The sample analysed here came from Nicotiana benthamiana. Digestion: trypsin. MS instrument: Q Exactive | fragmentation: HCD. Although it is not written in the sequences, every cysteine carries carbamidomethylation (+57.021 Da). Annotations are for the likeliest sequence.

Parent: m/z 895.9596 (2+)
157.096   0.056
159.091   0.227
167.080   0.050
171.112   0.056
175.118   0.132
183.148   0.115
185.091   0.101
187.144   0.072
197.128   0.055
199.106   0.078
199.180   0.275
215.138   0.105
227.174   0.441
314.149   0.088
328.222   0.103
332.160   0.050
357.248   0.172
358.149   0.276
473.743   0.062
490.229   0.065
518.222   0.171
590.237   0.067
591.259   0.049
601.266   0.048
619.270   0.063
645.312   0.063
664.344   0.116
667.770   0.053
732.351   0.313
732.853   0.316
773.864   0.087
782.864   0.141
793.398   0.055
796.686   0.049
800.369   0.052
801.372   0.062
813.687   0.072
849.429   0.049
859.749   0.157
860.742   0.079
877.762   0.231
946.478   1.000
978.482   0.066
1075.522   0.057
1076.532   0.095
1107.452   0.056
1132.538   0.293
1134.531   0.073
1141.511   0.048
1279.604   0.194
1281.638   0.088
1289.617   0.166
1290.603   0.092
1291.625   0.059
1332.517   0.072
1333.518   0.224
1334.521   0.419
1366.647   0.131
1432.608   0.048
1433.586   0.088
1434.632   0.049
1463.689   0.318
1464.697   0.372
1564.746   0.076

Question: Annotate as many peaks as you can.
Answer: y3 +PLK at 357.248, y5 +CF at 664.344, y7 +GQ at 849.429, y8 +P at 946.478, y8 2+ at 473.743, y9 +E at 1075.522, y10 +G at 1132.538, y11 +F at 1279.604, y12 +S at 1366.647, y13 +P at 1463.689, y13 2+ at 732.351, y14 +T at 1564.746, y14 2+ at 782.864, b2 +IL at 227.174, b3 +T at 328.222, y14-H2O 2+ at 773.864, a2 at 199.180, int(PS-CO) at 157.096, int(PS-H2O) at 167.080, int(TP-CO) at 171.112, int(PS) at 185.091, int(LT-CO) at 187.144, int(LT-H2O) at 197.128, int(TP) at 199.106, int(LT) at 215.138, int(PSF-H2O) at 314.149, int(PSF) at 332.160, int(PSFGE) at 518.222, int(PGQCF) at 590.237, y13 2+ isotope at 732.853, y13 isotope at 1464.697

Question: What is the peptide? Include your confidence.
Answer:
- ILTPSFGEPGQCFPLK, probability 0.99